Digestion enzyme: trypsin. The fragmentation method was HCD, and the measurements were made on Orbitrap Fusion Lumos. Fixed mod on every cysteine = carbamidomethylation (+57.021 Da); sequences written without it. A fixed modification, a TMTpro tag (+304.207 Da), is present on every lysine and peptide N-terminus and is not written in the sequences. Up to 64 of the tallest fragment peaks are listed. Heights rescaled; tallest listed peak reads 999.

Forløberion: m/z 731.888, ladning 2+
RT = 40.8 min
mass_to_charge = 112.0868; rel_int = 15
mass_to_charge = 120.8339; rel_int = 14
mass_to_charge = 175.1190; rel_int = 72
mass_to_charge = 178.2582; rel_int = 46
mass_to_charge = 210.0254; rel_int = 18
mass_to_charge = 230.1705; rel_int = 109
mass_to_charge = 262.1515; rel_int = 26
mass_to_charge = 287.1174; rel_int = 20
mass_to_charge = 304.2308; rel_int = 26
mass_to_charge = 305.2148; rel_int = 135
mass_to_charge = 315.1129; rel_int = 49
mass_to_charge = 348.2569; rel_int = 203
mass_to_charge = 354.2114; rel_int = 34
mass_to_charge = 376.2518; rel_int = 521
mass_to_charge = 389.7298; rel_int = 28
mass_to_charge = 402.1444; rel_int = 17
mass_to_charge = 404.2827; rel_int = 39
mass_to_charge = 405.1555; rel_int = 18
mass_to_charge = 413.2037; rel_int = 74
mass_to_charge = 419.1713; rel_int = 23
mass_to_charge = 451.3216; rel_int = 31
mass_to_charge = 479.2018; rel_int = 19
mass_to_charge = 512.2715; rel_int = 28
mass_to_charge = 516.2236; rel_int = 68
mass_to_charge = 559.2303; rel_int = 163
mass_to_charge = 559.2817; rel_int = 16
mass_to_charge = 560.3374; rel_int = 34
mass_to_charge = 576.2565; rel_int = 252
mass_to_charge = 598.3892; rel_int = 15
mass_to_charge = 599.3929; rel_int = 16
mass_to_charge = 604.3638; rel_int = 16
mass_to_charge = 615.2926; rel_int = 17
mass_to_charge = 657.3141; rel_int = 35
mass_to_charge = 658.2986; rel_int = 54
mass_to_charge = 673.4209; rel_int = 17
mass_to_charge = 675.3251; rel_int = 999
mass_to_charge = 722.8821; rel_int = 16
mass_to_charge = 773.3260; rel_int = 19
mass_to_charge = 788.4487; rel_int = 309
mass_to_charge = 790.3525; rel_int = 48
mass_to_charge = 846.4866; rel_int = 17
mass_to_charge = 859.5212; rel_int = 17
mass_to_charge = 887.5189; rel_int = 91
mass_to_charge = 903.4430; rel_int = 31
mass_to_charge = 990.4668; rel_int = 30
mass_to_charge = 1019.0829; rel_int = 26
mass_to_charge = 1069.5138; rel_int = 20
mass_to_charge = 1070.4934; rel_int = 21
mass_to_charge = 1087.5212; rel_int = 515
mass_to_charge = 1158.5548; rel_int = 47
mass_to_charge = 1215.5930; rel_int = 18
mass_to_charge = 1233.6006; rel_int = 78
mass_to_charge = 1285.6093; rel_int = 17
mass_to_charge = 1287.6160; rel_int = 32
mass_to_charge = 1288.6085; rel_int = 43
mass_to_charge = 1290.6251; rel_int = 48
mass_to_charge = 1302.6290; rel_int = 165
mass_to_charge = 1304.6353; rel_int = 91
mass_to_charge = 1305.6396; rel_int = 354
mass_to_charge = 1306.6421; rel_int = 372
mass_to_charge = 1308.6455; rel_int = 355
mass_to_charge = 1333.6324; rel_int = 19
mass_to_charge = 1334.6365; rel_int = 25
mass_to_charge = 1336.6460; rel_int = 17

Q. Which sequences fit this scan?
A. APSLDVPGCSR - very high

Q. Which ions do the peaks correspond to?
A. 112.0868 immonium R-NH3; 175.1190 y1; 262.1515 y2; 305.2148 whole tag; 315.1129 int PGC; 348.2569 a1; 376.2518 b1; 402.1444 int PGCS; 405.1555 y3-NH3; 413.2037 int PSLD; 479.2018 y4; 512.2715 int PSLDV; 559.2303 y5-NH3; 560.3374 b3; 576.2565 y5; 657.3141 y6-H2O; 658.2986 y6-NH3; 673.4209 b4; 675.3251 y6; 722.8821 parent-H2O^2; 773.3260 y7-NH3; 788.4487 b5; 790.3525 y7; 859.5212 a6; 887.5189 b6; 903.4430 y8; 990.4668 y9; 1069.5138 y10-H2O; 1070.4934 y10-NH3; 1087.5212 y10

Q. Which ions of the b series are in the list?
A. b1, b3, b4, b5 and b6.

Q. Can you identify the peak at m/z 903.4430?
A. Ion y8 is the peak at m/z 903.4430: the last 8 residues (LDVPGCSR), charge 1+.